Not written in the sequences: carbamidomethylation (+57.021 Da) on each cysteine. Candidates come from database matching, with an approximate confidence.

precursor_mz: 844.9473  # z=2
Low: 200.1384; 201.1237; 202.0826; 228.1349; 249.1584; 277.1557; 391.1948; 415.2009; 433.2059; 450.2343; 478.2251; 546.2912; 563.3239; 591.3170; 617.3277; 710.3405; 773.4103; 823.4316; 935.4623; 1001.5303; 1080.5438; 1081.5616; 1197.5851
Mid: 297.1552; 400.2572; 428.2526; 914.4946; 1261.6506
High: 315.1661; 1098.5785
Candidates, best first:
#1 LSNLYPSPSINNIEK (99%)
Chemical formula: C75H121N19O25; Backbone bonds with an ion: 7 of 14; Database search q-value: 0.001; Peptide ends: one end was not made by the enzyme; Stretches of unproven order: L1-S2, P8-I10, N11-K15
Ions assigned: internal NL-CO at 200.1384, b2 at 201.1237, internal SN at 202.0826, internal NL at 228.1349, internal LY-CO at 249.1584, internal LY at 277.1557, b3-H2O at 297.1552, b3 at 315.1661, a4 at 400.2572, b4 at 428.2526, a5 at 563.3239, b5 at 591.3170, y5 at 617.3277, y8 at 914.4946, y9 at 1001.5303, y10-NH3 at 1081.5616, y10 at 1098.5785, y11 at 1261.6506

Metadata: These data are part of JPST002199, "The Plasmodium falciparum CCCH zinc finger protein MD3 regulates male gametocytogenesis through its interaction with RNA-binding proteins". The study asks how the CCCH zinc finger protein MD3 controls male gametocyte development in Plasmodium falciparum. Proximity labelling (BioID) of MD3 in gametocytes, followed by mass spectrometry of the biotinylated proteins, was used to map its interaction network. BioID proximity labelling in gametocytes, streptavidin enrichment of biotinylated proteins, then LC-MS/MS proteomics. Sample details: organism: Plasmodium falciparum. Enzyme used for proteolysis: trypsin. Note that fragmentation was by HCD.